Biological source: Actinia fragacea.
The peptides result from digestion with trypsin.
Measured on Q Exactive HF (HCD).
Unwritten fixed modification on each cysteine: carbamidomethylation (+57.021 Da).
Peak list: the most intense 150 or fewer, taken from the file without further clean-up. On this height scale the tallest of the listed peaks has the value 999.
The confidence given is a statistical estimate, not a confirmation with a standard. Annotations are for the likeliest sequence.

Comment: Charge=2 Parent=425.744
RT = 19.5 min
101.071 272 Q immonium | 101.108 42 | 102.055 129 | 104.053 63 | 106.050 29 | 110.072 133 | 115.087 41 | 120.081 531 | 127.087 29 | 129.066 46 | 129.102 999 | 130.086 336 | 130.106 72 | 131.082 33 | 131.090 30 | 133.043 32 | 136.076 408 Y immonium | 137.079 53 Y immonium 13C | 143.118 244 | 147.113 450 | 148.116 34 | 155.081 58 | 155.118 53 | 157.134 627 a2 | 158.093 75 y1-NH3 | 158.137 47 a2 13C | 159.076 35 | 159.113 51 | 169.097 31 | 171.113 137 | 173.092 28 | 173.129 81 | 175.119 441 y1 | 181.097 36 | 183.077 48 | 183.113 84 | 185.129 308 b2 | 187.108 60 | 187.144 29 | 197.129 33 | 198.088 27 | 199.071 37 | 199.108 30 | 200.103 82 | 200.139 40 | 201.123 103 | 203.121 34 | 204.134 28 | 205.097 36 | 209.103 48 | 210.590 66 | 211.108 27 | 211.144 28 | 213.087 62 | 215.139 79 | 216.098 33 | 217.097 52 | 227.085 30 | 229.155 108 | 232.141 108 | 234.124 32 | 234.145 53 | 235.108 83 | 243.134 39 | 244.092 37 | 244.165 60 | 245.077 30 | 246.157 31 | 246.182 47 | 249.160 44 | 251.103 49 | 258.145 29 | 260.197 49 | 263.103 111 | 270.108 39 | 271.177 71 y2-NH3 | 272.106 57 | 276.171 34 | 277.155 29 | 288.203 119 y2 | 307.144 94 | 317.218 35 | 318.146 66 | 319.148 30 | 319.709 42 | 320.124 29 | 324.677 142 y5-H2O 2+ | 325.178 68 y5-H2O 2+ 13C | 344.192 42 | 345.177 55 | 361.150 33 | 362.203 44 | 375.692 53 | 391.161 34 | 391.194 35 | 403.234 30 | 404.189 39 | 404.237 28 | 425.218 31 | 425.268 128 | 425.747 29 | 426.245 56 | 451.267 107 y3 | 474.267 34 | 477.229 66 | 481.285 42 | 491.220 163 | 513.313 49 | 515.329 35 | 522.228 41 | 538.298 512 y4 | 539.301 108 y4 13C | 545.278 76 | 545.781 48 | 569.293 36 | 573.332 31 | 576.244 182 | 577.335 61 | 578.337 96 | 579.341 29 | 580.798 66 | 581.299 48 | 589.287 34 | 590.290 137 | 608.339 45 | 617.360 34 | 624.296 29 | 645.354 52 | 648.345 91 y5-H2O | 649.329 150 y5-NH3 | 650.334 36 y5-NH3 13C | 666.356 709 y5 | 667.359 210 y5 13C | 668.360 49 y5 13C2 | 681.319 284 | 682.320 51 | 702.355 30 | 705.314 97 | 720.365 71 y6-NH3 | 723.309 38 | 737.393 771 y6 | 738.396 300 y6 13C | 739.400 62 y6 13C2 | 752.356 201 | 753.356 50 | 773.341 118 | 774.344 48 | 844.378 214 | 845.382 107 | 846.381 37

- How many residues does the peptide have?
  7 amino acid residues.

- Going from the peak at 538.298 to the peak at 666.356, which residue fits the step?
  For a gap of 128.058, the match is glutamine (Q), with residue mass 128.059.

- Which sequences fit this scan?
  #1 IAQSYIR	99%

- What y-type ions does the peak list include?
  y1, y2, y3, y4, y5 and y6.

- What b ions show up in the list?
  b2.